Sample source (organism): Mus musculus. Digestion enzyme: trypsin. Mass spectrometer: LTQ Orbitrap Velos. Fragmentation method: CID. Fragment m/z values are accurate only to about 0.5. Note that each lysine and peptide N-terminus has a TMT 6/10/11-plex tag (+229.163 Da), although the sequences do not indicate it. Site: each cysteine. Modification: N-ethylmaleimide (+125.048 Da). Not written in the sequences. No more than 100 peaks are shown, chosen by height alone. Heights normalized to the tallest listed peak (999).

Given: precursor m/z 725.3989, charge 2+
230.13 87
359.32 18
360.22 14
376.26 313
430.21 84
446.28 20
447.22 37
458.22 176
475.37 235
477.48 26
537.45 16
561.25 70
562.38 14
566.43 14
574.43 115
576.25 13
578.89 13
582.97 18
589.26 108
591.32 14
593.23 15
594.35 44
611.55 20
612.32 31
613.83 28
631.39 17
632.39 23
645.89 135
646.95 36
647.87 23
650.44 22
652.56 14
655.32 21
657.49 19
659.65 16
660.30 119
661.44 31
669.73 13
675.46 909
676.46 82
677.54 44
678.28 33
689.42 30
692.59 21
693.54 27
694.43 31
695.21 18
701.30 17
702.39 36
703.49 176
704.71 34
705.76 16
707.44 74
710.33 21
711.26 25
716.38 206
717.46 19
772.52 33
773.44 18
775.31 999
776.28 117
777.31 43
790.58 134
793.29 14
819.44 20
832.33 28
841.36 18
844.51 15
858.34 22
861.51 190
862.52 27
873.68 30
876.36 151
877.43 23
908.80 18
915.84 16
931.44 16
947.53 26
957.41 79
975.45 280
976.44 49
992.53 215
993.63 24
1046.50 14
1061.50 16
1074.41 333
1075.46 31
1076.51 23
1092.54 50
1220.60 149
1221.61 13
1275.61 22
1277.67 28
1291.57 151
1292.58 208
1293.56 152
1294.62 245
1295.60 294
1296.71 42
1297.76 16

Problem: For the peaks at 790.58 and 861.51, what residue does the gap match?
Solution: The spacing of 70.93 matches alanine (A), whose residue mass is 71.04.

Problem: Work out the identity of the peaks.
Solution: 376.26 y1, 430.21 a1, 458.22 b1, 475.37 y2, 561.25 a2, 574.43 y3, 589.26 b2, 632.39 a3, 660.30 b3, 661.44 b3 M+1, 675.46 y4, 676.46 y4 M+1, 716.38 precursor-H2O(2+), 772.52 y5-H2O, 775.31 b4, 776.28 b4 M+1, 790.58 y5, 858.34 b5-H2O, 861.51 y6, 862.52 y6 M+1, 876.36 b5, 877.43 b5 M+1, 947.53 a6, 957.41 b6-H2O, 975.45 b6, 976.44 b6 M+1, 992.53 y7, 993.63 y7 M+1, 1074.41 b7, 1075.46 b7 M+1

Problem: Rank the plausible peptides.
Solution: CMADTVVK
Confidence in the match: secure, 99%

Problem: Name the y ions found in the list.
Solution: y1, y2, y3, y4, y5, y6 and y7.

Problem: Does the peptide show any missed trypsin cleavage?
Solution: No site was missed.

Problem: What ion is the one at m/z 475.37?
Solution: The peak at m/z 475.37 is assigned to y2, which represents the last 2 residues (VK), charge 1+.

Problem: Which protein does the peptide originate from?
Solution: MICOS complex subunit Mic10 (Micos10, Q7TNS2), residues 13 to 20.